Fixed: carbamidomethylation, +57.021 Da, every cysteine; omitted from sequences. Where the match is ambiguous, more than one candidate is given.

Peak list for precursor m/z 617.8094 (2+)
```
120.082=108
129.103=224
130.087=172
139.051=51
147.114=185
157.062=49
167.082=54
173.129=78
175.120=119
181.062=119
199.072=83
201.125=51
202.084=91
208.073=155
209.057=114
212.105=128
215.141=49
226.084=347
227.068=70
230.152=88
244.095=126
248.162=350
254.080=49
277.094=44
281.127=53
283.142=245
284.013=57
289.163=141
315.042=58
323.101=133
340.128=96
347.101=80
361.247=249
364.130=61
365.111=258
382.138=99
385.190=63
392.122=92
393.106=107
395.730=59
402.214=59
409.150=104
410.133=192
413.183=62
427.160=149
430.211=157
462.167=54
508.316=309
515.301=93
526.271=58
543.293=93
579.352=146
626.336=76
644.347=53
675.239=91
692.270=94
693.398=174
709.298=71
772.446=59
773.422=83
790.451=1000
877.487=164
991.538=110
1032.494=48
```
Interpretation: ENNSPNAFLTK (almost certain)
Mods: none
Theoretical neutral mass: 1233.5990 Da
Precursor mass error: +4.3 ppm
Measured neutral mass: 1233.604 Da
Order taken from the database: E1-N2
Annotated peaks: imm(F) at 120.082; y_1-H2O at 129.103; y_1-NH3 at 130.087; y_1 at 147.114; internal NS at 202.084; internal PN at 212.105; internal LT at 215.141; b_2-H2O at 226.084; b_2-NH3 at 227.068; y_2-H2O at 230.152; b_2 at 244.095; y_2 at 248.162; internal PNA at 283.142; b_3-H2O at 340.128; y_3 at 361.247; y_7++ at 395.730; internal NNSP at 413.183; b_4-H2O at 427.160; internal PNAF at 430.211; y_4 at 508.316; internal PNAFL at 543.293; y_5 at 579.352; internal PNAFLT at 644.347; y_6 at 693.398; b_7-H2O at 709.298; y_7-H2O at 772.446; y_7-NH3 at 773.422; y_7 at 790.451; y_8 at 877.487

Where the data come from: Taxon: Homo sapiens. Ion dissociation was performed by HCD.